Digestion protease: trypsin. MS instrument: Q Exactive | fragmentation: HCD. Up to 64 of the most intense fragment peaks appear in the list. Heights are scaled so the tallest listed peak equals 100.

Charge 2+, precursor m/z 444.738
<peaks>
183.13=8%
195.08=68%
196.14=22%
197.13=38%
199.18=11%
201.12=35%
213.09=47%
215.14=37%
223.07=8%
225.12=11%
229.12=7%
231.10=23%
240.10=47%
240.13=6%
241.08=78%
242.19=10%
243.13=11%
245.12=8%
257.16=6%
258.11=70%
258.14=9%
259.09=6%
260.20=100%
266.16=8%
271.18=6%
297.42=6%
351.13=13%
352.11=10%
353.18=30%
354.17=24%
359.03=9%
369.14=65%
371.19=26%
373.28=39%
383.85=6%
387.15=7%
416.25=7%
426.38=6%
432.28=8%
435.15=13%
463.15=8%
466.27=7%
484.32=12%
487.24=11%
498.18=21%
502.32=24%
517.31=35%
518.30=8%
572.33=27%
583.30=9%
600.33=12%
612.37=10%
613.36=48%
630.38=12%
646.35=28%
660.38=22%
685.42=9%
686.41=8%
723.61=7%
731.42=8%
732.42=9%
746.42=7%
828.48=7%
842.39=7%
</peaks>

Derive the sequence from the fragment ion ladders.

Given a precursor m/z of 444.738 and a charge of 2+, the neutral mass equals 887.461 Da.

The y series is read from the C-terminus and starts from water plus a proton (19.018):
y2 260.20: +241.18 = possibly K + L/I (order not shown)
y3 373.28: +113.08 = L/I
y4 502.32: +129.04 = E
y5 630.38: +128.06 = Q
MH+ minus the last y ion: 258.09 = a mass that would fit E + E

Stepping through the b ions from the N-terminus, beginning from a proton (1.007):
b2 259.09: +258.08 = a mass that would fit E + E
b3 387.15: +128.06 = Q

Together the steps give (258.08 Da)QEL(241.18 Da), with each open stretch written as its mass. Leu and Ile weigh the same, so both are written L.

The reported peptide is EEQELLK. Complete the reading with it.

258.08 = EE (calculated 258.085)
241.18 = LK (calculated 241.179)
Its calculated mass is 887.460 Da, and the precursor gives 887.461.

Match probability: 95%
Fragment annotation: {"231.10": "a2", "241.08": "b2-H2O", "242.19": "y2-H2O", "259.09": "b2", "260.20": "y2", "353.18": "internal-QEL-H2O", "369.14": "b3-H2O", "371.19": "internal-QEL", "373.28": "y3", "387.15": "b3", "484.32": "y4-H2O", "498.18": "b4-H2O", "502.32": "y4", "612.37": "y5-H2O", "613.36": "y5-NH3", "630.38": "y5"}
Likely also present: RAAMGIIR, charge 2, m/z 444.27; its peaks: b5 487.24, b6 600.33, y6 660.38, y7 731.42